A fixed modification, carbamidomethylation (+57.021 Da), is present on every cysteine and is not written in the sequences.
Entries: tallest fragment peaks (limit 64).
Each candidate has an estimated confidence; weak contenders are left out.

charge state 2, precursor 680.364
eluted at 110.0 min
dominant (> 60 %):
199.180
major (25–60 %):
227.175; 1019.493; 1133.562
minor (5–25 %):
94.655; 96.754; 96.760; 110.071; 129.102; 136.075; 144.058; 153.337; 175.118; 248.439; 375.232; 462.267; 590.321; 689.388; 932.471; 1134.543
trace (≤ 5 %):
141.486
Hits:
  IINSNEVQSSIR, almost certain
Mods: none; Molecular formula: C56H98N18O21; Calculated mass: 1358.7154 Da; Matched intensity: 75%; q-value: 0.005; Precursor neutral mass: 1358.713 Da; Order not fixed by the main ion series: N5-E6, S10-I11
Annotation: 175.118: y1, 199.180: a2, 227.175: b2, 375.232: y3, 462.267: y4, 590.321: y5, 689.388: y6, 932.471: y8, 1019.493: y9, 1133.562: y10

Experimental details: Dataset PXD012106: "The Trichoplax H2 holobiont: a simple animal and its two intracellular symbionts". The biological material was derived from Trichoplax sp. H2. enzyme=trypsin. Measured on Q Exactive (HCD).